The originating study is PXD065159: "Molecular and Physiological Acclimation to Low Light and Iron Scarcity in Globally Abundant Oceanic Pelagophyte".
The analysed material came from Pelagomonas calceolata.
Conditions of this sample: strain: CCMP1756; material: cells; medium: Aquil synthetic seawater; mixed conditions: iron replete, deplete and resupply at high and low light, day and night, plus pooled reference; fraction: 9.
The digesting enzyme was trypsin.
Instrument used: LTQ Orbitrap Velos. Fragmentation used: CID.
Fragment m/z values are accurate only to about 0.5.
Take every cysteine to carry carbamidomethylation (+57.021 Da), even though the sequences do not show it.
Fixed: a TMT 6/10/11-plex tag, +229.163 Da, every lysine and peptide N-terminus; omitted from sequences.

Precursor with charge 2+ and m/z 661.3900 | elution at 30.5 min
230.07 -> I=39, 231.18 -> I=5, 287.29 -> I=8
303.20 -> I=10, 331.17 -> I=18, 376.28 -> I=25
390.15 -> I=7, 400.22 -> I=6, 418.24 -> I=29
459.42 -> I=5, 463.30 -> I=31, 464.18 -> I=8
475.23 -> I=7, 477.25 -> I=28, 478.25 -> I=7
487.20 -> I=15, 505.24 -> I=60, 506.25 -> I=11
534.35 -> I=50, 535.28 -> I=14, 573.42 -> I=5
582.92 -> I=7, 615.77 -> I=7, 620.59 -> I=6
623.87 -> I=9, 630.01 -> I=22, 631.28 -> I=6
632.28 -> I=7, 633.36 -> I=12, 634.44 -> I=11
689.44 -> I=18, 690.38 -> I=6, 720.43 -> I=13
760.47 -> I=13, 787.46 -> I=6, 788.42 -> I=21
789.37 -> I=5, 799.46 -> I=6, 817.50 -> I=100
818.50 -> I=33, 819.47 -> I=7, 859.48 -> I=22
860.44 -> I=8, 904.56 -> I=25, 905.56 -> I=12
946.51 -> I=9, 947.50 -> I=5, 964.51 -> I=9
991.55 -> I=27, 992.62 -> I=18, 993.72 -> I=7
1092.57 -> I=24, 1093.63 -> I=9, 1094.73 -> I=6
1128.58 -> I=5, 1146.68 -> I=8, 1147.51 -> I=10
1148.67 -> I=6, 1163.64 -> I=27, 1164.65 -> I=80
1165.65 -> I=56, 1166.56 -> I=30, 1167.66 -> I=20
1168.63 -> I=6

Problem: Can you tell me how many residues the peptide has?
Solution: A total of 9 residues.

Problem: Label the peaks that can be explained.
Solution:
mz,ion
303.20,a1
331.17,b1
376.28,y1
390.15,a2
400.22,b2-H2O
418.24,b2
463.30,y2
464.18,y2 M+1
477.25,a3
487.20,b3-H2O
505.24,b3
506.25,b3 M+1
534.35,y3
535.28,y3 M+1
633.36,y4
689.44,b5
690.38,b5 M+1
720.43,y5
760.47,a6
788.42,b6
789.37,b6 M+1
799.46,y6-H2O
817.50,y6
818.50,y6 M+1
859.48,b7
860.44,b7 M+1
904.56,y7
905.56,y7 M+1
946.51,b8
947.50,b8 M+1
991.55,y8
992.62,y8 M+1

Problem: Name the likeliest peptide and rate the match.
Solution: TSSPSVASK 0.99

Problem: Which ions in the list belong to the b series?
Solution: b1, b2, b3, b5, b6, b7 and b8.

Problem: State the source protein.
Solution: EF-hand domain-containing protein (PECAL_3P08350, A0A8J2SNT5), residues 251 to 259.

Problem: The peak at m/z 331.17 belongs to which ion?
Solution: That's b1 at m/z 331.17, in other words the first residue (T), charge 1+.